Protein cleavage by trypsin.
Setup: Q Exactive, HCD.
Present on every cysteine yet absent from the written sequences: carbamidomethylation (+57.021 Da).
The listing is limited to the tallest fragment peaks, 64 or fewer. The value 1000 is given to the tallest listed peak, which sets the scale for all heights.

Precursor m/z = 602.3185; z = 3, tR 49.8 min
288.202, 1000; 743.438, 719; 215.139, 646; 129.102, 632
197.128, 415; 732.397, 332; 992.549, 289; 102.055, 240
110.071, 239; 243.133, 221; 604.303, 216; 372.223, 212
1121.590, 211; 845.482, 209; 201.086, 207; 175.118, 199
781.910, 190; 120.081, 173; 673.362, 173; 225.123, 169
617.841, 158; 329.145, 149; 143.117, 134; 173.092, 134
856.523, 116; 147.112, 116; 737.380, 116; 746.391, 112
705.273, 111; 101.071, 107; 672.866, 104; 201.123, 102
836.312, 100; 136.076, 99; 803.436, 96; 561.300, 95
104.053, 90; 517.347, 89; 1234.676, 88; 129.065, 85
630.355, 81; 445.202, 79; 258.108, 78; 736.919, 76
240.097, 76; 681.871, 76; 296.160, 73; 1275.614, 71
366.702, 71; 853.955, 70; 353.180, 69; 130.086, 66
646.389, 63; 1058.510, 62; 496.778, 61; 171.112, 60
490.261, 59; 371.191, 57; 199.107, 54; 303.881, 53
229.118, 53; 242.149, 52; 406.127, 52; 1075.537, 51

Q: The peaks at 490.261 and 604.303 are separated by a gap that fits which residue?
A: The interval measures 114.042 and matches asparagine (N), residue mass 114.043.

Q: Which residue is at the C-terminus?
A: Arginine, symbol R.

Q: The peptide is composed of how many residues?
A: Its length is 15 residues.

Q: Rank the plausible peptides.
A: ELAEQLEFIKNSDIR (0.99)

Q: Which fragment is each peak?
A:
Q immonium: 101.071
a1: 102.055
F immonium: 120.081
internal-AE-CO: 173.092
y1: 175.118
internal-AE: 201.086
internal-DI-CO: 201.123
a2: 215.139
b2-H2O: 225.123
internal-DI: 229.118
internal-EQ-H2O: 240.097
internal-QL: 242.149
b2: 243.133
internal-EQ: 258.108
y2: 288.202
b3-H2O: 296.160
internal-AEQ: 329.145
internal-EQL-H2O: 353.180
y6^2: 366.702
internal-EQL: 371.191
internal-KNSD: 445.202
y4: 490.261
y8^2: 496.778
y9^2: 561.300
y5: 604.303
y10^2: 617.841
y11-H2O^2: 672.866
y11-NH3^2: 673.362
y11^2: 681.871
y6: 732.397
y12-H2O^2: 737.380
y12^2: 746.391
y13^2: 781.910
y7: 845.482
y8: 992.549
y9: 1121.590
y10: 1234.676

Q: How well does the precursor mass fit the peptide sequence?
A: Since the calculated m/z is 602.3195, the error works out to -1.7 ppm.

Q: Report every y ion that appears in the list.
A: y1, y2, y4, y5, y6, y7, y8, y9, y10, y11, y12 and y13.